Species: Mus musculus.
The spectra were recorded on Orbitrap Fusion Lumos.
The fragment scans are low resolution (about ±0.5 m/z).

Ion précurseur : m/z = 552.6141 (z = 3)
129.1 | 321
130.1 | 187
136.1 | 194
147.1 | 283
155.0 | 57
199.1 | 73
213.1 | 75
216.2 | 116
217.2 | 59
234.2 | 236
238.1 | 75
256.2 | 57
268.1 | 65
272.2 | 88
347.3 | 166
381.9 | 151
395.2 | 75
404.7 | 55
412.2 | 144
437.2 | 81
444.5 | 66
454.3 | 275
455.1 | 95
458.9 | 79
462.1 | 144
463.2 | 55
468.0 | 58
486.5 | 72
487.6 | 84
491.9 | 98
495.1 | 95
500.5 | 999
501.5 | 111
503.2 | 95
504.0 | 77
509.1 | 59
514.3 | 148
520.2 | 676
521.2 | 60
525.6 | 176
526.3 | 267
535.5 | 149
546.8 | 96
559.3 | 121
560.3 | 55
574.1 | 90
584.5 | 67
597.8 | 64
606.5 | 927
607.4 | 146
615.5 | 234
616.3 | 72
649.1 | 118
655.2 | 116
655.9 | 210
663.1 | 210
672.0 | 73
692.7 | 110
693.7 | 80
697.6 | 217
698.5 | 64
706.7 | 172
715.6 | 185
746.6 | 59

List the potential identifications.
GPTRPPRPGT[Phospho]PDLSK (secure)

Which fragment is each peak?
  500.5 b10-H3PO4^2
  606.5 b12-H3PO4^2 or b6
  520.2 parent-H3PO4^3
  129.1 y1-H2O
  147.1 y1
  234.2 y2
  663.1 b13-H3PO4^2
  525.6 y9^2 or y10-H3PO4^2
  706.7 b14-H3PO4^2
  347.3 y3
  381.9 b7^2
  462.1 y4
  412.2 b4
  559.3 y5
  655.2 b12^2
  216.2 y2-H2O
  546.8 parent-H2O^3
  574.1 y11-H3PO4^2 or y10^2
  458.9 b9^2
  238.1 b3-H2O
  395.2 b4-NH3
  597.8 b11^2
  155.0 b2
  256.2 b3
  560.3 y5 13C
  463.2 y4 13C

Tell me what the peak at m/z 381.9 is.
For m/z 381.9, the assignment is b7^2: the first 7 residues (GPTRPPR), charge 2+.